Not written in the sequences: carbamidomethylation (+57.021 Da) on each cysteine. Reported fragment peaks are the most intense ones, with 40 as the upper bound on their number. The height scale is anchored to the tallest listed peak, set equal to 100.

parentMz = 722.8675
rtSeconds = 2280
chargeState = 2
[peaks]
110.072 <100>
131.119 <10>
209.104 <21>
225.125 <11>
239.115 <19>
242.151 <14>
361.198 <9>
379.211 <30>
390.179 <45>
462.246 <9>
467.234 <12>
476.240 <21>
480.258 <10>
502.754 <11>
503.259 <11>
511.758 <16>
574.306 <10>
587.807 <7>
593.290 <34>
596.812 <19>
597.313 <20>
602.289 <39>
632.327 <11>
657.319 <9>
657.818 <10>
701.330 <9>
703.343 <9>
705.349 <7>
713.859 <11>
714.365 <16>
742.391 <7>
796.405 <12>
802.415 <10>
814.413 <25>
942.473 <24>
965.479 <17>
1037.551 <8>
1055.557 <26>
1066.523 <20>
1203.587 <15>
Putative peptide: LQHTYVEALHAY
Confidence: very high
Modified residues: none; Monoisotopic mass: 1443.7147 Da; Mass error: +4.0 ppm; Intensity explained: 78%; Protein match: Oxysterols receptor LXR-alpha (NR1H3, Q13133); Position in protein: 381-392; Protein's organism: Homo sapiens
Annotation:
imm(H)	110.072
int HA	209.104
b2-NH3	225.125
int HT	239.115
b2	242.151
b3-H2O	361.198
b3	379.211
y3	390.179
b4-H2O	462.246
b4	480.258
y4	503.259
y5	574.306
b10-H2O^2	587.807
y10-H2O^2	593.290
b10^2	596.812
b10^2 iso1	597.313
b11^2	632.327
y11-H2O^2	657.319
y11-NH3^2	657.818
y6	703.343
precursor-H2O^2	713.859
precursor-H2O^2 iso1	714.365
b6	742.391
y7	802.415
b8	942.473
y8	965.479
b9-H2O	1037.551
b9	1055.557
y9	1066.523
y10	1203.587

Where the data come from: Sample from Homo sapiens. MS2 fragmentation method: HCD.